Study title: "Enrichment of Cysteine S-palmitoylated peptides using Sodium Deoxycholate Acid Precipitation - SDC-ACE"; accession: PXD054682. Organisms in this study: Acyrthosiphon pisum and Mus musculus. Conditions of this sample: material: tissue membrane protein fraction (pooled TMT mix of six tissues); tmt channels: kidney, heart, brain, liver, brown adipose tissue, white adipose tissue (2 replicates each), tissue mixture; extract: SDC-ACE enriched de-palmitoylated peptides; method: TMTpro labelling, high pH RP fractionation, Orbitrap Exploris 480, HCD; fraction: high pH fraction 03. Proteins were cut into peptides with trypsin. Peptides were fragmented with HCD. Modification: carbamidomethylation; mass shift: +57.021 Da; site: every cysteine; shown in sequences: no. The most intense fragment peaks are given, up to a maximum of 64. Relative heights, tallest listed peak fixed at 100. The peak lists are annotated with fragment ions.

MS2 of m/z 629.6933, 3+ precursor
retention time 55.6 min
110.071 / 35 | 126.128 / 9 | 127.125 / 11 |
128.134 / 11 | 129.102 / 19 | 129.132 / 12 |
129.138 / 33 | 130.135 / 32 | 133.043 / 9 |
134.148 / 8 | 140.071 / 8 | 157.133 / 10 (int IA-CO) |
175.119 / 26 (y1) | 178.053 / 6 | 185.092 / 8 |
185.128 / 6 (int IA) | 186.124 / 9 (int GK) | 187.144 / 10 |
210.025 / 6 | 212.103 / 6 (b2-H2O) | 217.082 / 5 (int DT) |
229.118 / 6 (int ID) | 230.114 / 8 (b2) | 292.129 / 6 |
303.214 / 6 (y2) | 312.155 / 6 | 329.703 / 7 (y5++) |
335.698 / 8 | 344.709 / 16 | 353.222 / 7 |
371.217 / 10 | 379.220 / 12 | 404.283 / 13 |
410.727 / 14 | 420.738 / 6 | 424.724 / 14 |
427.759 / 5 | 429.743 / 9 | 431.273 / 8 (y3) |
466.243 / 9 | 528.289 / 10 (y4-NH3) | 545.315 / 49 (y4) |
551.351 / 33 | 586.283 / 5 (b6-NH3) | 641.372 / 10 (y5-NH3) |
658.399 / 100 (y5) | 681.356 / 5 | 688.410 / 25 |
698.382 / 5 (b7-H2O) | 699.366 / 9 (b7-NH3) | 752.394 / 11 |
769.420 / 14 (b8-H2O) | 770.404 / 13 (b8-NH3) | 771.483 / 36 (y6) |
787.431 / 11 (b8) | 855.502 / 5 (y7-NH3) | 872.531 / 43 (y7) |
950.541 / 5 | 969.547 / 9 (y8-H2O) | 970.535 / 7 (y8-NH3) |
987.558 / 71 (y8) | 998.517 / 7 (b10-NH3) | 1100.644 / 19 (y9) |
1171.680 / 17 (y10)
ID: QTGKTSIAIDTIINQKR
Confidence in the match: 0.99
Formula: C80H143N25O27; Monoisotopic mass: 1886.0585 Da; Precursor mass error: -0.2 ppm; Explained intensity: 56%; Bond coverage: 11 of 16; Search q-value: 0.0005; Protein: ATP synthase F(1) complex subunit alpha, mitochondrial (Atp5f1a, Q03265); Taxon: Mus musculus; Measured neutral mass: 1886.058 Da; Stretches of unproven order: Q1-T2, G3-I7